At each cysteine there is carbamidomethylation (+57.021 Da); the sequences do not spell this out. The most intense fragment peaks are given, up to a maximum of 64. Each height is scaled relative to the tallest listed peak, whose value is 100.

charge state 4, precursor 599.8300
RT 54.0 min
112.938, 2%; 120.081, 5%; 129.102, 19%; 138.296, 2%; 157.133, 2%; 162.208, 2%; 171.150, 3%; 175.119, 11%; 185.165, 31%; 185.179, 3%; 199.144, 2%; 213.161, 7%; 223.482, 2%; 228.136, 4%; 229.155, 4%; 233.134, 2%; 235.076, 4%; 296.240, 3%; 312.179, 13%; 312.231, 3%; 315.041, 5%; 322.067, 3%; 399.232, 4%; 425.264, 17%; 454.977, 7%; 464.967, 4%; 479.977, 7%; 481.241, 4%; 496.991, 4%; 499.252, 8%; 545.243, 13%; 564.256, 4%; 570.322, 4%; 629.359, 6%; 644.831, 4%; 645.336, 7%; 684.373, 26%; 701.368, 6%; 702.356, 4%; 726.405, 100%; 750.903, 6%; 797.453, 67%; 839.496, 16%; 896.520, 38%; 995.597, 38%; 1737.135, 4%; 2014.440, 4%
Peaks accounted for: 726.41 y6, 797.45 b7, 896.52 b8, 995.60 b9, 185.17 int LV-CO, 684.37 b6, 425.26 y3, 839.50 y7, 312.18 y2, 175.12 y1, 213.16 int LV, 645.34 y12++ 13C, 701.37 y13++, 750.90 y14++, 629.36 y5, 120.08 b2-H2O++, 644.83 y12++, 570.32 b5, 399.23 b7++, 235.08 int SM(ox), 228.14 int NL, 312.23 int LVV, 171.15 int VV-CO, 199.14 int VV
Best match: KQLAENLVVIGGTSM(ox)LPGFLHR, 90%
Elemental formula: C107H178N30O30S | Theoretical neutral mass: 2395.3046 Da | Precursor mass error: -5.7 ppm | Explained intensity: 79% | Source protein: Actin-related protein 10 (ACTR10, Q9NZ32) | Protein positions: 297-318 | Precursor neutral mass: 2395.291 Da

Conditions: The material is from Homo sapiens. For digestion, trypsin was used. Acquired with HCD fragmentation.